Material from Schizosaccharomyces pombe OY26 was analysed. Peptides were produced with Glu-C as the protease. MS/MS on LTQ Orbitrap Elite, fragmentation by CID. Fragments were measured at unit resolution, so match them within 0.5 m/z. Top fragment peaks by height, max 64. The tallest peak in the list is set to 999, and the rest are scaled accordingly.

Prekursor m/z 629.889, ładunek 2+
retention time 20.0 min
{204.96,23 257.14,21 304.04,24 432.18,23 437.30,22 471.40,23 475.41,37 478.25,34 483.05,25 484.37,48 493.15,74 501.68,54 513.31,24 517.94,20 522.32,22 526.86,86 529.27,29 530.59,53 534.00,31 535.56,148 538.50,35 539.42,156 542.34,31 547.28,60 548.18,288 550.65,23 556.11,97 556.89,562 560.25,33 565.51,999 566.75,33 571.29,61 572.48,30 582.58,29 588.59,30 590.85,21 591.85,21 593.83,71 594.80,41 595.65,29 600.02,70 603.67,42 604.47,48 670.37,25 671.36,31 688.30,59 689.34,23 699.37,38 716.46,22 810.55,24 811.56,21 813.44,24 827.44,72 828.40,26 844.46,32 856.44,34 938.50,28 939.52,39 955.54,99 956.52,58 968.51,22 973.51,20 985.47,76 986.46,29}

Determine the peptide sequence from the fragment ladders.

In neutral form, the 2+ precursor at m/z 629.889 has a mass of 1257.763 Da.

Starting from water plus a proton (19.018), the y series reads from the C-terminus:
y2 304.04: +285.02 = a gap that fits E + R, or V + W (order open)
y3 432.18: +128.14 = K/Q
y4 560.25: +128.07 = K/Q
y5 688.30: +128.05 = K/Q
y6 844.46: +156.16 = R
Interval from the last y ion to the full peptide (MH+): 414.31 = an unread stretch

The b-ion series, read from the N-terminus, with a start of 1.007 (one proton):
b2 257.14: +256.13 = maybe K/Q + K/Q
b? 571.29: +314.15 = a gap that fits K/Q + W (order open)
b? 699.37: +128.08 = K/Q
b? 955.54: +256.17 = maybe K/Q + K/Q
From the end of the b ladder to the whole peptide (MH+, less water): 285.22 = a gap that fits E + R, or V + W (order open)

b 257.14 plus y 844.46 differs from the neutral mass plus two protons by 158.18 = a gap that fits A + S, or G + T (order open)

So far the sequence reads (256.13 Da)(158.18 Da)R(K/Q)(K/Q)(K/Q)(285.02 Da), with masses in place of the unread parts.

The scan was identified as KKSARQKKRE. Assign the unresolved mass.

256.13 = KK (calculated 256.190)
158.18 = SA (calculated 158.069)
285.02 = RE (calculated 285.144)
Its calculated mass is 1257.763 Da, and the precursor gives 1257.763.

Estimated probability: 0.99
Explained peaks: [(565.51, "y9^2+"), (955.54, "b8"), (985.47, "y8-NH3"), (571.29, "b5"), (688.30, "y5"), (956.52, "b8 isotope"), (699.37, "b6"), (560.25, "y4"), (844.46, "y6"), (542.34, "y4-H2O"), (572.48, "b5 isotope"), (986.46, "y8-NH3 isotope"), (938.50, "b8-NH3"), (670.37, "y5-H2O"), (304.04, "y2"), (689.34, "y5 isotope"), (432.18, "y3"), (257.14, "b2")]